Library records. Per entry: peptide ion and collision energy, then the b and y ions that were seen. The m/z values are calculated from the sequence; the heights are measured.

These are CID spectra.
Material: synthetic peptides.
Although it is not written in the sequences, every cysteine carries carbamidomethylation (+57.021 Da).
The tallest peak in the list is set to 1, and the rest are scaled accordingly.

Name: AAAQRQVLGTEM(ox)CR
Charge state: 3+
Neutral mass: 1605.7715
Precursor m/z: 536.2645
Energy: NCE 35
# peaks
175.119|0.020 <y1>
214.119|0.030 <b3>
306.117|0.020 <y4++>
313.672|0.070 <b6++>
335.150|0.070 <y2>
342.177|0.020 <b4>
356.641|0.100 <y5++>
363.206|0.550 <b7++>
385.152|0.170 <y6++>
419.748|1.000 <b8++>
441.694|0.210 <y7++>
448.259|0.180 <b9++>
482.185|0.170 <y3>
491.228|0.050 <y8++>
498.278|0.140 <b5>
555.258|0.040 <y9++>
563.304|0.150 <b11++>
611.228|0.150 <y4>
626.337|0.090 <b6>
633.308|0.060 <y10++>
636.822|0.060 <b12++>
697.337|0.100 <y11++>
712.275|0.150 <y5>
716.837|0.040 <b13++>
725.405|0.380 <b7>
732.856|0.360 <y12++>
768.375|0.020 <y13++>
769.297|0.740 <y6>
838.489|0.230 <b8>
882.381|0.180 <y7>
895.511|0.050 <b9>
//

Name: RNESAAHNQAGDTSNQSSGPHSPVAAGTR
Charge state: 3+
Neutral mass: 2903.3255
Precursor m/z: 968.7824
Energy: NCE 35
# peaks
333.188|0.020 <y3>
383.683|0.020 <b7++>
400.194|0.070 <b3>
404.225|0.070 <y4>
440.705|0.080 <b8++>
448.241|0.020 <y9++>
475.262|0.060 <y5>
487.226|0.040 <b4>
496.767|0.060 <y10++>
504.734|0.010 <b9++>
525.278|0.070 <y11++>
558.263|0.080 <b5>
568.763|0.030 <b11++>
568.794|0.120 <y12++>
574.331|0.010 <y6>
612.310|0.120 <y13++>
626.277|0.390 <b12++>
629.300|0.250 <b6>
671.383|1.000 <y7>
676.801|0.020 <b13++>
733.361|0.060 <y15++>
758.416|0.830 <y8>
766.359|0.340 <b7>
777.338|0.100 <b15++>
827.401|0.240 <y17++>
841.367|0.170 <b16++>
880.402|0.160 <b8>
884.883|0.050 <b17++>
895.474|0.140 <y9>
913.425|0.260 <y19++>
928.399|0.230 <b18++>
948.943|0.360 <y20++>
992.527|0.290 <y10>
1008.461|0.100 <b9>
1049.549|0.420 <y11>
1069.994|0.280 <y22++>
1073.966|0.130 <b21++>
1079.498|0.190 <b10>
1117.482|0.400 <b22++>
1136.581|0.290 <y12>
1138.524|0.240 <y23++>
1209.561|0.080 <y25++>
1215.542|0.180 <b24++>
1223.613|0.270 <y13>
1251.061|0.160 <b25++>
1251.546|0.910 <b12>
1253.077|0.710 <y26++>
1286.580|0.050 <b26++>
1315.090|0.010 <b27++>
1351.671|0.080 <y14>
1352.594|0.060 <b13>
1365.614|0.040 <b28++>
1374.620|0.020 <y28++>
1439.626|0.020 <b14>
1465.714|0.110 <y15>
1552.746|0.020 <y16>
1653.794|0.130 <y17>
1681.727|0.030 <b16>
1768.821|0.010 <y18>
1825.842|0.010 <y19>
1855.791|0.050 <b18>
1896.880|0.020 <y20>
1912.813|0.050 <b19>
//

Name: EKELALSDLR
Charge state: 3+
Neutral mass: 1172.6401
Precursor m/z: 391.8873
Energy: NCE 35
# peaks
245.635|0.396 <y4++>
286.158|0.062 <b5++>
288.203|0.167 <y2>
302.177|0.562 <y5++>
337.695|0.021 <y6++>
342.700|0.292 <b6++>
403.230|0.208 <y3>
443.729|0.042 <b8++>
490.262|1.000 <y4>
571.309|0.104 <b5>
603.346|0.208 <y5>
684.393|0.042 <b6>
//

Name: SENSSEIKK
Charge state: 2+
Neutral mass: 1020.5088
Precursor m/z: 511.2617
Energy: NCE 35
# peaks
147.113|0.040 <y1>
217.082|0.390 <b2>
275.208|0.120 <y2>
331.125|0.060 <b3>
346.203|0.020 <y6++>
388.292|0.220 <y3>
403.224|0.860 <y7++>
418.157|0.080 <b4>
438.209|0.040 <b8++>
467.746|0.210 <y8++>
505.189|0.230 <b5>
517.334|0.040 <y4>
604.366|0.280 <y5>
634.231|0.100 <b6>
691.398|0.420 <y6>
747.316|0.100 <b7>
805.441|1.000 <y7>
875.411|0.040 <b8>
//

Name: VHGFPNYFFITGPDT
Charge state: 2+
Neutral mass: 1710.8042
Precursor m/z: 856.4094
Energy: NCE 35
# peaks
294.156|0.020 <b3>
332.145|0.180 <y3>
389.167|0.250 <y4>
441.224|0.090 <b4>
490.214|0.490 <y5>
603.298|0.260 <y6>
611.806|0.010 <b10++>
652.320|0.040 <b6>
662.330|0.040 <b11++>
690.840|0.040 <b12++>
739.367|0.030 <b13++>
750.367|0.290 <y7>
796.880|0.310 <b14++>
815.383|0.240 <b7>
897.435|0.170 <y8>
962.452|0.390 <b8>
1060.499|0.040 <y9>
1109.520|0.420 <b9>
1222.604|1.000 <b10>
1271.594|0.120 <y11>
1323.652|0.430 <b11>
1380.674|0.250 <b12>
1475.684|0.010 <y13>
//

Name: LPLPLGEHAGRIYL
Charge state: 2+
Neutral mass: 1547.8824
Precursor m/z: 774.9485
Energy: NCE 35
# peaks
295.165|0.020 <y2>
324.228|0.060 <b3>
415.238|0.010 <y7++>
421.281|0.020 <b4>
508.270|0.060 <y9++>
534.365|0.060 <b5>
564.350|0.050 <y4>
571.327|0.200 <b11++>
591.386|0.020 <b6>
613.338|1.000 <y11++>
621.372|0.150 <y5>
627.870|0.320 <b12++>
669.880|0.390 <y12++>
692.409|0.140 <y6>
709.401|0.430 <b13++>
718.406|0.490 <y13++>
720.429|0.080 <b7>
829.468|0.220 <y7>
857.488|0.060 <b8>
928.525|0.080 <b9>
958.510|0.070 <y8>
985.547|0.020 <b10>
1015.532|0.230 <y9>
1128.616|0.060 <y10>
1141.648|0.030 <b11>
1225.669|0.650 <y11>
1254.732|0.020 <b12>
1338.753|0.100 <y12>
//